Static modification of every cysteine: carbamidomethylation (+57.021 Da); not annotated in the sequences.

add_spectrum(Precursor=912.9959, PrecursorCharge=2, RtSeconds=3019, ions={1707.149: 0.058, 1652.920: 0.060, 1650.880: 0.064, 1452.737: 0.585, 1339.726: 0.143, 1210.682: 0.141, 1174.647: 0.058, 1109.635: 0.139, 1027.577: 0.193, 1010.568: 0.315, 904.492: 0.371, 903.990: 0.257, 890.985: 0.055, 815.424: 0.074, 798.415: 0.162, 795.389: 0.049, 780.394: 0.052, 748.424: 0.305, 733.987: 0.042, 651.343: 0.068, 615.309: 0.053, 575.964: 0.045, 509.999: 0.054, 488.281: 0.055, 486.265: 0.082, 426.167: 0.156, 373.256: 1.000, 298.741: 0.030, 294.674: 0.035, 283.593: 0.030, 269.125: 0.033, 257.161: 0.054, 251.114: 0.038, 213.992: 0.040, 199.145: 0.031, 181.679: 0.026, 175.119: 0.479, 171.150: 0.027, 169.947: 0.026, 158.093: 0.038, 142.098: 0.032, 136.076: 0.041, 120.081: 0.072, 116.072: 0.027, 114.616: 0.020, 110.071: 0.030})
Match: LSERETVVIFYDVVR [0.99]
Mods: none; Theoretical neutral mass: 1823.9781 Da; Explained intensity: 81%; Protein: Serine/threonine-protein kinase 40 (STK40, Q8N2I9); Location: 169-183; Taxon: Homo sapiens; Precursor neutral mass: 1823.977 Da
Annotated peaks:
120.081 immonium F
136.076 immonium Y
158.093 y(1)-NH3+
171.150 int. VV-CO
175.119 y(1)+
199.145 int. VV
257.161 y(2)-NH3+
373.256 y(3)+
426.167 int. FYD
486.265 b(4)+
488.281 y(4)+
615.309 b(5)+
651.343 y(5)+
798.415 y(6)+
815.424 b(7)+
903.990 precursor-H2O++
904.492 precursor-H2O++ iso1
1010.568 y(8)+
1027.577 b(9)+
1109.635 y(9)+
1174.647 b(10)+
1210.682 y(10)+
1339.726 y(11)+
1452.737 b(12)+
1650.880 b(14)+

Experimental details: Species sampled: Homo sapiens. The sample was digested using trypsin. Fragmentation = HCD.